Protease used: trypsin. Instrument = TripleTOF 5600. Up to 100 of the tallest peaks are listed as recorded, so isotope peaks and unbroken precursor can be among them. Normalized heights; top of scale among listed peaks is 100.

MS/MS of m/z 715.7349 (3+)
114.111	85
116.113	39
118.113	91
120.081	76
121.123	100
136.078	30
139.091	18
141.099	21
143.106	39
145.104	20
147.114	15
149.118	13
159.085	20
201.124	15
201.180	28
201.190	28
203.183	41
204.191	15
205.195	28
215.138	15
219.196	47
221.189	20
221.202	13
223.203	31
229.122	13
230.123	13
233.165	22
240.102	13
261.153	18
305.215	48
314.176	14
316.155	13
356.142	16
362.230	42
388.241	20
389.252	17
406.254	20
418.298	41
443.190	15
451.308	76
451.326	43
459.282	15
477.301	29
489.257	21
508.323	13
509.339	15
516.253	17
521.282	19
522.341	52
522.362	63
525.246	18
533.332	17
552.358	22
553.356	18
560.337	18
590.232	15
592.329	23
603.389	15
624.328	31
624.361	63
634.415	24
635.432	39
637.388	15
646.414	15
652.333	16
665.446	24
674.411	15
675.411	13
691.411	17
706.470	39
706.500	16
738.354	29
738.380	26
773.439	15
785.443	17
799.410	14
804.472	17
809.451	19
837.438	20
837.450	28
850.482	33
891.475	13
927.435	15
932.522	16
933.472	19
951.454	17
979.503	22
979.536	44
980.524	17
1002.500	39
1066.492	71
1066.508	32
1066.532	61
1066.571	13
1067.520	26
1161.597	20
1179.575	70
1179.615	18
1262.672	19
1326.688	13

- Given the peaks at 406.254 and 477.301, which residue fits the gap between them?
  The two peaks differ by 71.047; this matches alanine (A), residue mass 71.037.

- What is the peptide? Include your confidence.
  [iTRAQ8plex]-TAM[Oxidation]NVNDLFLAIAK[iTRAQ8plex]
How sure: 99%
Lower-ranked matches: -

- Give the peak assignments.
  114.111 tag reporter; 116.113 tag reporter; 118.113 tag reporter; 305.215 cleaved tag; 406.254 b(1); 451.326 y(1); 459.282 b(2)-H2O; 477.301 b(2); 522.362 y(2); 560.337 b(3)-CH4SO; 624.328 b(3); 635.432 y(3); 706.470 y(4); 738.380 b(4); 809.451 a(5); 837.450 b(5); 933.472 b(6)-H2O; 1066.508 b(7); 1067.520 b(7) iso1; 1161.597 b(8)-H2O; 1179.615 b(8); 1262.672 b(9)-CH4SO; 1326.688 b(9)

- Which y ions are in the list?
  y1, y2, y3 and y4.